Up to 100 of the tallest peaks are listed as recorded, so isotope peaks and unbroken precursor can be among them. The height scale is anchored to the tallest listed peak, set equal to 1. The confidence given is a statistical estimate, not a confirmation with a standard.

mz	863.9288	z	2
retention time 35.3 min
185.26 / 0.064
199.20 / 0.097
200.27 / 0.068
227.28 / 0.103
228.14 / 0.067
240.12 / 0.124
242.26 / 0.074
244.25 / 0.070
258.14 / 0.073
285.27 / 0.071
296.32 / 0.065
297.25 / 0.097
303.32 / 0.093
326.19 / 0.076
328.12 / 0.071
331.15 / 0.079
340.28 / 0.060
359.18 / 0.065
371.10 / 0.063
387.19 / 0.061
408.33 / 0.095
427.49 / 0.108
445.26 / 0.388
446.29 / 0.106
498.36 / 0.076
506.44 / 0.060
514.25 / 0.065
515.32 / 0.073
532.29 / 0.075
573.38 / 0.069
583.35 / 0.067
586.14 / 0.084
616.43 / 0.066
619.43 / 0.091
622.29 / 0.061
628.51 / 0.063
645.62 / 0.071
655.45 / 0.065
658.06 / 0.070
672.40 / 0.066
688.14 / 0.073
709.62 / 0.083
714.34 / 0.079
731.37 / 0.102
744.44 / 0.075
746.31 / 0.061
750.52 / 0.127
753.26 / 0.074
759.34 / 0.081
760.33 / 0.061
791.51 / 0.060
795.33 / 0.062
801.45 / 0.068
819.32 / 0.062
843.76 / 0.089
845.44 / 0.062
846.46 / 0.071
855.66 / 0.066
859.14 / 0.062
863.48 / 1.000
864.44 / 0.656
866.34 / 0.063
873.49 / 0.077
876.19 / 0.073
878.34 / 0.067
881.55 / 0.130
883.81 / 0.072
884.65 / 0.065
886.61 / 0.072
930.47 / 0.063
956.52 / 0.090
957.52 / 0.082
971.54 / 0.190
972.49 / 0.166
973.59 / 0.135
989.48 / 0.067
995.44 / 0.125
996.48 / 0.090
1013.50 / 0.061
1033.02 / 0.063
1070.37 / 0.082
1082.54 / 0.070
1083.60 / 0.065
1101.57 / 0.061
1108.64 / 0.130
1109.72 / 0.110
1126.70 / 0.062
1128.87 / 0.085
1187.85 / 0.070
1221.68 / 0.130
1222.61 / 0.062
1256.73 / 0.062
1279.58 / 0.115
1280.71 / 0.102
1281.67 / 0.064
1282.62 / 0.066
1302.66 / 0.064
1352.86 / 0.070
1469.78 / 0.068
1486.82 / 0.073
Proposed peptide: EKTFLLNMMSSPGSGK
Probability correct: 99%
Elemental formula: C74H123N19O24S2; Calculated monoisotopic mass: 1725.8430 Da; Matched intensity: 23%; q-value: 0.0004; Order not shown by the fragments: E1-K2, M9-S10, P12-K16
Peak assignments:
y5: 445.26
y6: 532.29
y8: 750.52
y9: 881.55
y10: 995.44
y10++: 498.36
y11: 1108.64
y12: 1221.68
y14: 1469.78
b2: 258.14
b3: 359.18
b4: 506.44
b7: 846.46
b11: 1282.62
y6-NH3: 515.32
b2-H2O: 240.12
y7 or b5: 619.43
y5 isotope: 446.29
y10 isotope: 996.48
y11 isotope: 1109.72
y12 isotope: 1222.61

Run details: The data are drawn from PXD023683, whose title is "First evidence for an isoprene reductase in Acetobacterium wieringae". Cleavage enzyme: trypsin. Instrument: Orbitrap Fusion Lumos, HCD. Expect fragment mass errors of up to 0.5 m/z.